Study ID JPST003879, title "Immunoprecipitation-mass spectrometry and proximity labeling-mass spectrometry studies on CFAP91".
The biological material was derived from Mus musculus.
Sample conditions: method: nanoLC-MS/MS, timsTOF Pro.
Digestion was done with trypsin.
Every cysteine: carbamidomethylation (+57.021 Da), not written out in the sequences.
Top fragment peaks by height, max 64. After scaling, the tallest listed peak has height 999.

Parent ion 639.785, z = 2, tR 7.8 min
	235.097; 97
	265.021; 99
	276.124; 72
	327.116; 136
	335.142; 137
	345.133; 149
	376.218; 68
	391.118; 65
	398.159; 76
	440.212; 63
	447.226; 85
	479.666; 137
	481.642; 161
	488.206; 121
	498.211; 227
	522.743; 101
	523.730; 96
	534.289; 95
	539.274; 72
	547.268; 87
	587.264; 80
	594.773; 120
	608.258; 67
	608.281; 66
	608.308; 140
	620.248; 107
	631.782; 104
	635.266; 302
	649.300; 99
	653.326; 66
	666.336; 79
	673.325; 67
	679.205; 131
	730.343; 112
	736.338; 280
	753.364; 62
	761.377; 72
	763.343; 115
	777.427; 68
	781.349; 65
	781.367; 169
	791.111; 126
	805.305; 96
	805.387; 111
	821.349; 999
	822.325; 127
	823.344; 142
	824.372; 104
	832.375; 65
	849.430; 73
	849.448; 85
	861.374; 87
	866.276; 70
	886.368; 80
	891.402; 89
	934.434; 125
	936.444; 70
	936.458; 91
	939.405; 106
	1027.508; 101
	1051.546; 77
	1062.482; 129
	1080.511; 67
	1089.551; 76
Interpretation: DTQIWHYCR
Match confidence: high, 99%
PTMs: only the fixed ones; Explained intensity: 29%; Bond coverage: 5 of 8; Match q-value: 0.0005; Organism: Mus musculus; Order not fixed by the main ion series: D1-T2, Y7-R9
Fragment assignments:
b4-H2O	440.21
y3	498.21
y4	635.27
a6	753.36
b6-H2O	763.34
b6	781.37
y5	821.35
y6	934.43
y7	1062.48